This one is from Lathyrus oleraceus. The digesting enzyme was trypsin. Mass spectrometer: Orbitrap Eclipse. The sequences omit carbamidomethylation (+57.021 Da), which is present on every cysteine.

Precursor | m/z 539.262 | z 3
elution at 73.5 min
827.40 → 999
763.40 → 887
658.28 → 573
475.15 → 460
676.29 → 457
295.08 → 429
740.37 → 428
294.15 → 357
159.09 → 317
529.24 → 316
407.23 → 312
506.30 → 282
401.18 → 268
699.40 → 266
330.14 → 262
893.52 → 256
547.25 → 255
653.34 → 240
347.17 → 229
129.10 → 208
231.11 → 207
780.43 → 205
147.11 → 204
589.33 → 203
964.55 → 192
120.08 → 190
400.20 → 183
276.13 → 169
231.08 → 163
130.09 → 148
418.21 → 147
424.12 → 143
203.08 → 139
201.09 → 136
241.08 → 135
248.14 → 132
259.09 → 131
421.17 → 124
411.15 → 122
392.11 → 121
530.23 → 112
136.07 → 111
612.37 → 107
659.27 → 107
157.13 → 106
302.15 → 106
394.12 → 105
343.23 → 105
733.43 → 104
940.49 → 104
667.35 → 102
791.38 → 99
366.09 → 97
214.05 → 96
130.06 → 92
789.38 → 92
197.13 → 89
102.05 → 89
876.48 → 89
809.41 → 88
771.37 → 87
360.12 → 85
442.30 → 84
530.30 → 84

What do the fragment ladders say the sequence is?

The neutral mass is 1614.764 Da for the 3+ precursor at m/z 539.262.

In the y series, reading runs from the C-terminus and begins at water plus a proton (19.018):
y1 147.11: +128.09 = K
y2 294.15: +147.04 = M(+15.99)
y3 407.23: +113.08 = L/I
y4 506.30: +99.07 = V
y5 653.34: +147.04 = M(+15.99)
y6 740.37: +87.03 = S
y7 827.40: +87.03 = S
y8 940.49: +113.09 = L/I
Step from the final y ion to the whole peptide (MH+): 675.28 = a gap, not read here

The b-ion series, read from the N-terminus, with a start of 1.007 (one proton):
b2 276.13: +275.12 = tentatively F + Q, or K + M(+15.99), order unknown
b3 347.17: +71.04 = A
b4 418.21: +71.04 = A
b5 547.25: +129.04 = E
b6 676.29: +129.04 = E
b7 789.38: +113.09 = L/I

Sequence with mass gaps: <275.12>AAEELSSM[Oxidation]VLM[Oxidation]K. Mass does not tell L from I, so L stands for either.

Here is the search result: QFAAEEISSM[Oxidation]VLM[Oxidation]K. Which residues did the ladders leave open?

275.12: QF, 275.127 by calculation
Calculated mass 1614.763 Da; observed 1614.764 Da.

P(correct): 0.99
Fragment ions: y7 = 827.40; y7-CH4SO = 763.40; b6-H2O = 658.28; b6 = 676.29; y6 = 740.37; y2 = 294.15; b5-H2O = 529.24; y3 = 407.23; y4 = 506.30; b4-NH3 = 401.18; b5 = 547.25; y5 = 653.34; b3 = 347.17; y1-H2O = 129.10; y1 = 147.11; F immonium = 120.08; b4-H2O = 400.20; b2 = 276.13; y1-NH3 = 130.09; b4 = 418.21; internal AE = 201.09; internal EE-H2O = 241.08; a2 = 248.14; internal EE = 259.09; internal SSM[Oxidation]V = 421.17; b5-NH3 = 530.23; b6-NH3 = 659.27; y3-CH4SO = 343.23; y8 = 940.49; b7 = 789.38; E immonium = 102.05; y8-CH4SO = 876.48; b7-H2O = 771.37; y4-CH4SO = 442.30